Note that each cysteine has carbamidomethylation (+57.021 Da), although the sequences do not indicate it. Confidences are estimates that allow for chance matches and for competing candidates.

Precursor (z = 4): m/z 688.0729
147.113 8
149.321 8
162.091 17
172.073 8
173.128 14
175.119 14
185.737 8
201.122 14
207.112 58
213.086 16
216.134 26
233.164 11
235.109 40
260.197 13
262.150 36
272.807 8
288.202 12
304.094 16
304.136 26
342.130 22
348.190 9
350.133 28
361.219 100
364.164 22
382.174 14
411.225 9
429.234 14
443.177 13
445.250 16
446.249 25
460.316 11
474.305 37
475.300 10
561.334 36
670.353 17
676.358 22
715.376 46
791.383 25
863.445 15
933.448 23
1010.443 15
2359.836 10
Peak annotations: 361.22 [y3], 207.11 [a2], 235.11 [b2], 474.31 [y4], 262.15 [y2], 561.33 [y5], 216.13 [int(SK)], 791.38 [y7], 676.36 [y6], 364.16 [b3-H2O], 445.25 [b8-NH3(2+)], 382.17 [b3], 201.12 [int(LS)], 173.13 [int(LS-CO)], 175.12 [y1], 348.19 [int(SFL)]
Best hit: FSFLSKPVDENHQQDGEDDSLVSR
How sure: fairly high
Modifications: none | Molecular formula: C117H177N33O44 | Calculated mass: 2748.2627 Da | Bonds covered: 9 of 23 | Species: Bos taurus | Measured neutral mass: 2748.262 Da

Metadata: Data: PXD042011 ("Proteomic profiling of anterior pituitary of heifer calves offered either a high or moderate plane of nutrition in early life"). The sample was sourced from Bos taurus. Sample conditions: material: anterior pituitary; treatment: high plane of nutrition; time: 21 weeks of age. Cleaved with trypsin. Mass spectrometer Q Exactive HF, fragmentation HCD.